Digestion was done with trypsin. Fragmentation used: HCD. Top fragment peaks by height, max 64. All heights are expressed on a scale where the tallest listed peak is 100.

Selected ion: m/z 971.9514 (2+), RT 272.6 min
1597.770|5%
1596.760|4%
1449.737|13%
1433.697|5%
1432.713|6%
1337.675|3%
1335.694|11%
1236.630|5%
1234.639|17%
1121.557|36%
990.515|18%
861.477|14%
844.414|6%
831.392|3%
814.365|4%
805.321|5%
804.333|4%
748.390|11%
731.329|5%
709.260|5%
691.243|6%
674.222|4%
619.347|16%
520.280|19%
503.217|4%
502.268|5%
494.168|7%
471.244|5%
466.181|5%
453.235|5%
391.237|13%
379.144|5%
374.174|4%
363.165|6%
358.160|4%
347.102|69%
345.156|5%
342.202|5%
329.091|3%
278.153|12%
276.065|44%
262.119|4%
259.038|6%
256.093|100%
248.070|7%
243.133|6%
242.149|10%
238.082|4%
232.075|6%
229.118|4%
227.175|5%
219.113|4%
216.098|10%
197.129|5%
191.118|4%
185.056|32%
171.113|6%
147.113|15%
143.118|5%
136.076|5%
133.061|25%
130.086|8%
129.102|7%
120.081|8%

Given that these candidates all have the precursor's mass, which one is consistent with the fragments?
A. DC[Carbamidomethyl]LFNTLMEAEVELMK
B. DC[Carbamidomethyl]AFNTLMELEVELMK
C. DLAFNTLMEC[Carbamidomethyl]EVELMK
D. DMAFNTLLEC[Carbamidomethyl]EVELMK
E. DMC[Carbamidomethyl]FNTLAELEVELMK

Option B: DC[Carbamidomethyl]AFNTLMELEVELMK. b and y ions matched in the spectrum: 7 for A, 16 for B, 7 for C, 6 for D and 8 for E.

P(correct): 99%
Ion assignments: 347.102 b3 | 276.065 b2 | 1121.557 y9 | 520.280 y4 | 990.515 y8 | 1234.639 y10 | 619.347 y5 | 147.113 y1 | 861.477 y7 | 391.237 y3 | 1449.737 y12 | 278.153 y2 | 748.390 y6 | 1335.694 y11 | 216.098 internal NT | 120.081 imm F | 130.086 y1-NH3 | 494.168 b4 | 129.102 y1-H2O | 248.070 a2 | 363.165 internal FNT | 1432.713 y12-NH3 | 243.133 internal EL | 691.243 b6-H2O | 232.075 internal C[Carbamidomethyl]A | 471.244 internal ELEV | 805.321 b7-NH3 | 709.260 b6 | 342.202 internal LEV | 379.144 internal C[Carbamidomethyl]AF | 502.268 y4-H2O | 345.156 internal FNT-H2O | 229.118 internal EV | 219.113 internal AF | 804.333 b7-H2O | 358.160 internal EVE | 503.217 internal MELE | 262.119 internal FN | 191.118 internal AF-CO | 374.174 internal LME | 329.091 b3-H2O